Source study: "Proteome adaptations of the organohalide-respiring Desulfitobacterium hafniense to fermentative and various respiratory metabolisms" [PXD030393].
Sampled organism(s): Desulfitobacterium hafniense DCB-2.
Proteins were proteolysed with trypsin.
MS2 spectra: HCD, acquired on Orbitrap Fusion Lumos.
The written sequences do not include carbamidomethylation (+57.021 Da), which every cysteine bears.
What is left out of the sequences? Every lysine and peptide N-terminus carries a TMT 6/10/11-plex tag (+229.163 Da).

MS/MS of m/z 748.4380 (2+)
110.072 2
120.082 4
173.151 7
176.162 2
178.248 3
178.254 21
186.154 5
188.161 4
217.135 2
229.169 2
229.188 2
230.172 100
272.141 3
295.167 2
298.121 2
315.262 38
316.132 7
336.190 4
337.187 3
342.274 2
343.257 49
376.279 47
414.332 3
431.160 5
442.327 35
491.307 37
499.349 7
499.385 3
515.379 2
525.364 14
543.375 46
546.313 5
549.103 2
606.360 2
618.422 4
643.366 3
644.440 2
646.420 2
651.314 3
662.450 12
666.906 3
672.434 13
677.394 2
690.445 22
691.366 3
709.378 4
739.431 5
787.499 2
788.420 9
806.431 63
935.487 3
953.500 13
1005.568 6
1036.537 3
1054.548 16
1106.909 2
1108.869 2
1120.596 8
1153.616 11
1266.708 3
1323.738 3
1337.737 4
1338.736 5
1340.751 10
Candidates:
  IVTFPW(+31.99)DK - 90%
Elemental formula: C66[13C]8H112N12[15N]2O18 | Precursor error: +8.4 ppm | Matched intensity: 82% | Bonds covered: 7 of 7 | Neutral mass: 1494.861 Da
Ion assignments: y1 = 376.279, y2 = 491.307, y3 = 709.378, y4 = 806.431, y5 = 953.500, y6 = 1054.548, y7 = 1153.616, b1 = 343.257, b2 = 442.327, b3 = 543.375, b4 = 690.445, b5 = 787.499, b6 = 1005.568, b7 = 1120.596, y3-H2O = 691.366, y4-H2O = 788.420, y5-H2O = 935.487, y6-H2O = 1036.537, b3-H2O = 525.364, b4-H2O = 672.434, a1 = 315.262, a2 = 414.332, a3 = 515.379, a4 = 662.450, parent-H2O^2 = 739.431, int PW(+31.99) = 316.132, int PW(+31.99)D = 431.160, imm F = 120.082, cleaved tag = 230.172